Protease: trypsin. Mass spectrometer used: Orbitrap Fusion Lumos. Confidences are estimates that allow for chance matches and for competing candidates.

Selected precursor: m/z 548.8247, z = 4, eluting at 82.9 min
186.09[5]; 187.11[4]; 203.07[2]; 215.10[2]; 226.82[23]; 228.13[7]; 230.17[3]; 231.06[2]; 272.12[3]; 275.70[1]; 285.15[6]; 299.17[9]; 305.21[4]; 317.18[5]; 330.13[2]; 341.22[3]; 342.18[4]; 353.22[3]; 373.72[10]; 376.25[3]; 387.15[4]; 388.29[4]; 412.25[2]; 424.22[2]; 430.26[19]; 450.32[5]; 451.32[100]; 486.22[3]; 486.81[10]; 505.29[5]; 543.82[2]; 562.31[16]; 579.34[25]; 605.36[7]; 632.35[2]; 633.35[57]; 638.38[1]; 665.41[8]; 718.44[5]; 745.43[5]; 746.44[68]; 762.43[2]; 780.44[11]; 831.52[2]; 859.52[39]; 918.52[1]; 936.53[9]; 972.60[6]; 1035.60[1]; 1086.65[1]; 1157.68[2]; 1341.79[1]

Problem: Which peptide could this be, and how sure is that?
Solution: [TMTpro]-AEGALLINAVGVDDVK[TMTpro] (99%)

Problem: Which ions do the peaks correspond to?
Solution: 186.09 -> int NA; 187.11 -> int VD-CO; 203.07 -> int DD-CO; 215.10 -> int VD; 228.13 -> int IN; 231.06 -> int DD; 272.12 -> int GVD; 275.70 -> y2(2+); 285.15 -> int NAV; 299.17 -> int INA; 305.21 -> intact tag; 330.13 -> int VDD; 341.22 -> int LIN; 342.18 -> int NAVG; 376.25 -> b1; 387.15 -> int GVDD; 412.25 -> int LINA; 451.32 -> y1; 505.29 -> b2; 562.31 -> b3; 605.36 -> a4; 633.35 -> b4; 665.41 -> y3; 718.44 -> a5; 746.44 -> b5; 762.43 -> y4-H2O; 780.44 -> y4; 831.52 -> a6; 859.52 -> b6; 918.52 -> y6-H2O; 936.53 -> y6; 972.60 -> b7; 1035.60 -> y7; 1086.65 -> b8; 1157.68 -> b9

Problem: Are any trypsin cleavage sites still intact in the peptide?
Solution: It has none.

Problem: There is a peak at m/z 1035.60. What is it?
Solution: Ion y7 is the peak at m/z 1035.60: the last 7 residues (VGVDDVK), charge 1+.